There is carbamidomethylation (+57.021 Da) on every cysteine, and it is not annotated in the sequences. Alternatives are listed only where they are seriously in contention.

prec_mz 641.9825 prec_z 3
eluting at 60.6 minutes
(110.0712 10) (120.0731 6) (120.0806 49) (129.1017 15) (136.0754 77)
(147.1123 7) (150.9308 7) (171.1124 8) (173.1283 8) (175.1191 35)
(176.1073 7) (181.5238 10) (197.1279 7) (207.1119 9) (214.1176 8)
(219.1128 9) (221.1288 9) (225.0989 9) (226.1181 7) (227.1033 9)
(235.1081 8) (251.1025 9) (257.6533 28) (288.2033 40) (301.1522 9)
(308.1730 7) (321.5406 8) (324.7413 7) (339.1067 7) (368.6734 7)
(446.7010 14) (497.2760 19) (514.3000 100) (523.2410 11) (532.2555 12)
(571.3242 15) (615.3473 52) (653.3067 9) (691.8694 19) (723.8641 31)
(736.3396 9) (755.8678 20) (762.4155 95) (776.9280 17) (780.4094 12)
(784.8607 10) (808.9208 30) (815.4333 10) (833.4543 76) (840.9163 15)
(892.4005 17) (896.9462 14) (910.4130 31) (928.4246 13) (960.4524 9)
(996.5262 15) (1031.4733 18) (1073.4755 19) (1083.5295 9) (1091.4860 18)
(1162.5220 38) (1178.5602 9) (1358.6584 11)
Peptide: MPISHSTSSYAFTPEIR (prob. 99%)
Calculated monoisotopic mass: 1922.9196 Da
Precursor mass error: +3.1 ppm
Bond coverage: 10 of 16
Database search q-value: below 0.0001
Source protein: AAA family protein (TGME49_211690, S8GHS9)
Protein positions: 868-884
Taxon: Toxoplasma gondii
Stretches of unproven order: P2-H5, T7-S9, P14-E15
Labelled peaks:
m/z 110.0712: H immonium
m/z 120.0806: F immonium
m/z 136.0754: Y immonium
m/z 175.1191: y(1)
m/z 207.1119: internal YA-28
m/z 219.1128: internal AF
m/z 225.0989: internal SH
m/z 227.1033: internal PE
m/z 235.1081: internal YA
m/z 251.1025: internal SY
m/z 257.6533: y(4)(2+)
m/z 288.2033: y(2)
m/z 308.1730: y(5)(2+)
m/z 368.6734: b(7)-18(2+)
m/z 497.2760: y(4)-17
m/z 514.3000: y(4)
m/z 615.3473: y(5)
m/z 653.3067: b(6)
m/z 736.3396: b(7)-18
m/z 762.4155: y(6)
m/z 815.4333: y(7)-18
m/z 833.4543: y(7)
m/z 896.9462: y(16)(2+)
m/z 910.4130: b(9)-18
m/z 928.4246: b(9)
m/z 996.5262: y(8)
m/z 1073.4755: b(10)-18
m/z 1091.4860: b(10)
m/z 1162.5220: b(11)
m/z 1358.6584: y(12)

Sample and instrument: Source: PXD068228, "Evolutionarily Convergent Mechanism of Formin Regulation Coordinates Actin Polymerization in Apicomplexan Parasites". Species: Toxoplasma gondii ME49. The sample: strain: ME49; extract: in-gel tryptic digest. Peptides were produced with trypsin as the protease. The data come from Orbitrap Eclipse.